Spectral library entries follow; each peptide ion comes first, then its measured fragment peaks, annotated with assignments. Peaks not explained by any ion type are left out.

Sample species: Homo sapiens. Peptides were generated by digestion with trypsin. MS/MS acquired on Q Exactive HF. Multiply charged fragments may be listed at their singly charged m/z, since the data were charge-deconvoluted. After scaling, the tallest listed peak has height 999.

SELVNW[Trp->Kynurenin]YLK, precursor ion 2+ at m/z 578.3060
(147.113 332) <y1>
(185.165 208) <int LV-CO>
(189.087 750) <a2>
(213.160 118) <int LV>
(217.082 999) <b2>
(249.159 148) <int YL-CO>
(260.196 183) <y2>
(277.154 125) <int YL>
(305.124 338) <int NW[Trp->Kynurenin]>
(330.166 192) <b3>
(404.193 126) <int VNW[Trp->Kynurenin]>
(423.258 130) <y3>
(468.184 230) <int NW[Trp->Kynurenin]Y>
(613.332 90) <y4>
(727.377 436) <y5>
(826.450 381) <y6>
(939.529 361) <y7>
Confidence in the match: fairly high

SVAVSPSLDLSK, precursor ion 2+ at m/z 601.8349
(147.112 93) <y1>
(157.097 48) <int SP-CO>
(159.113 999) <a2>
(171.112 98) <int VA>
(173.128 116) <int SL-CO>
(185.092 77) <int SP>
(187.107 828) <b2>
(201.123 75) <int SL>
(234.144 76) <y2>
(258.144 711) <b3>
(316.149 44) <int SLD>
(329.217 50) <y3-H2O>
(347.228 119) <y3>
(357.213 55) <b4>
(380.216 74) <y7++>
(413.203 238) <int PSLD>
(423.731 48) <y8++>
(462.255 115) <y4>
(526.282 63) <int PSLDL>
(575.337 65) <y5>
(613.317 128) <int PSLDLS>
(662.370 127) <y6>
(759.424 540) <y7>
(828.442 46) <y8-H2O>
(846.456 586) <y8>
(945.521 153) <y9>
(1016.562 308) <y10>
Confidence in the match: high